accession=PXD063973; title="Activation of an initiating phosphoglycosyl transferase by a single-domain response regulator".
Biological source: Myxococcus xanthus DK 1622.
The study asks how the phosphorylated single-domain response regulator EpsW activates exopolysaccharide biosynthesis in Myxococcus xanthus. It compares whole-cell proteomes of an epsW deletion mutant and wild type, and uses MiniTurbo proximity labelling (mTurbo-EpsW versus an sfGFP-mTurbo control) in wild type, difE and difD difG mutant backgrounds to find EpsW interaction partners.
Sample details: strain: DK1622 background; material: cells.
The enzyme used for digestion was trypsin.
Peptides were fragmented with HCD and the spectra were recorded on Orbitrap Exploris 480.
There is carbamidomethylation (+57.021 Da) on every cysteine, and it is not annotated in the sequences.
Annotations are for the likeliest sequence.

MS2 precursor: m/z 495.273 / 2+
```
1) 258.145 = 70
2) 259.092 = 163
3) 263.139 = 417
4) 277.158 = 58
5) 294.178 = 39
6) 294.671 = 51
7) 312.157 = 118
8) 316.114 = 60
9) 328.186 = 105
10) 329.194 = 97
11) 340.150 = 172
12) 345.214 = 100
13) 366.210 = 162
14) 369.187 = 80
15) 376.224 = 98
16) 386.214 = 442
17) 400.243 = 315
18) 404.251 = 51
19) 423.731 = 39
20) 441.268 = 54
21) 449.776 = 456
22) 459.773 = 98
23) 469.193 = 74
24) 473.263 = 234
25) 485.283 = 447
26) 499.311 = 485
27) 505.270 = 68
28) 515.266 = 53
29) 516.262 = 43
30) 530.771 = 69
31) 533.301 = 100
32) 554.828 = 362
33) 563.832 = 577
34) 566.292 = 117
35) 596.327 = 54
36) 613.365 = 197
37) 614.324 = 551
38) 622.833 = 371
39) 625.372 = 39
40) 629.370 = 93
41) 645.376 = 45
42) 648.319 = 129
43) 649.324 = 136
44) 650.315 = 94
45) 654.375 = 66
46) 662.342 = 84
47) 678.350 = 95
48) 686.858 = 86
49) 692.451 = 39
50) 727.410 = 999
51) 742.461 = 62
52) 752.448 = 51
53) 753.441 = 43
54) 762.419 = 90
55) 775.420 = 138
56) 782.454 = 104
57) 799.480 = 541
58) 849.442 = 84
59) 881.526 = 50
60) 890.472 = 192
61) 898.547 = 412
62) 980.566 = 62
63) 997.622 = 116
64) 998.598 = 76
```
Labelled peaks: y(3) (329.194), y(4) (386.214), y(5) (485.283), y(6) (614.324), y(7) (727.410), y(8) (890.472), b(2) (263.139), b(3) (376.224), b(4) (505.270), y(4)-NH3 (369.187)
Candidates:
1. VYLEVGPGR | confident
Mods: none
Elemental formula: C45H72N12O13
Protein: Polyketide synthase type I (MXAN_3620, Q1D6B6)
Position in protein: 803-811
Precursor neutral mass: 988.531 Da
Order not shown by the fragments: P7-R9